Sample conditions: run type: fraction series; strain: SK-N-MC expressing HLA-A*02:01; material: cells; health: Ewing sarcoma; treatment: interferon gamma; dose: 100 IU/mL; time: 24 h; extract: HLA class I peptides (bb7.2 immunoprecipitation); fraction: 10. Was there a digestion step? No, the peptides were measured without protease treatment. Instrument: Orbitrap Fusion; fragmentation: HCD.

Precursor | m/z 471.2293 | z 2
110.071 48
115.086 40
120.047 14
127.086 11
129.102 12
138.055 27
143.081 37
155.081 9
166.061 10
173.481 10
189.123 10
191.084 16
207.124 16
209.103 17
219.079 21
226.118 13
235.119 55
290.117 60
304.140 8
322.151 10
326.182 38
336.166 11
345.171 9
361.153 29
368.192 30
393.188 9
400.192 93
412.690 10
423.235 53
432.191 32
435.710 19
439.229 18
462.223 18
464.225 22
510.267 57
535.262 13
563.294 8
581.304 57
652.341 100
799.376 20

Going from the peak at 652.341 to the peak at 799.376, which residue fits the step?
For a gap of 147.035, the match is methionine (M) with oxidation, with residue mass 147.035.

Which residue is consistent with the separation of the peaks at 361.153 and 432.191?
With a residue mass of 71.037, alanine (A) matches the gap of 71.038.

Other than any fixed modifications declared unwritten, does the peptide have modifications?
Yes, modified as follows: oxidation on M3.

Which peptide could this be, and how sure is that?
AAM[Oxidation]AASPHAV
Assignment confidence: high

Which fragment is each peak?
y_7 = 652.341; y_8++ = 400.192; b_3 = 290.117; y_6 = 581.304; y_5 = 510.267; int PH = 235.119; y_4 = 423.235; immonium H = 110.071; a_2 = 115.086; y_3 = 326.182; b_2 = 143.081; b_5 = 432.191; y_8-CH4SO++ = 368.192; b_4 = 361.153; int AM[Oxidation] = 219.079; y_8 = 799.376; y_9++ = 435.710; precursor-CH4SO++ = 439.229; precursor-H2O++ = 462.223; int HA = 209.103; int PH-CO = 207.124; int AM[Oxidation]-CO = 191.084; b_3-CH4SO = 226.118; int SPH = 322.151; b_9++ = 412.690; y_2 = 189.123; int ASPH = 393.188; y_6-H2O = 563.294; int SPH-H2O = 304.140

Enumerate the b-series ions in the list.
b2, b3, b4, b5 and b9.

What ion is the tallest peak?
Peak m/z 652.341 -> y_7: the last 7 residues (AASPHAV), charge 1+.